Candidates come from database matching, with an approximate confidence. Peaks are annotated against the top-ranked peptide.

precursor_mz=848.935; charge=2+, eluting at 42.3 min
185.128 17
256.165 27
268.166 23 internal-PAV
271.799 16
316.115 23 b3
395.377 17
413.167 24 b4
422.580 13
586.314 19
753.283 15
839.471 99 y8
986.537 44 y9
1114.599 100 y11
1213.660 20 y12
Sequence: (+42.01)-SDAPAVGAFPQTPVAAR
Certainty: 0.90
Modified residues: acetylation on the N-terminus
Calculated mass: 1695.8580 Da
Matched intensity: 73%
Backbone bonds with an ion: 6 of 16
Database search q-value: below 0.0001
Species: Chaetomium thermophilum

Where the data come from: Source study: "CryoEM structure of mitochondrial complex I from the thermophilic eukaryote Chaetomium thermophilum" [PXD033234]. Source species: Thermochaetoides thermophila. Sample details: material: purified mitochondrial complex I. The proteins were cleaved with trypsin. Spectra were recorded on Orbitrap Fusion Lumos using HCD fragmentation.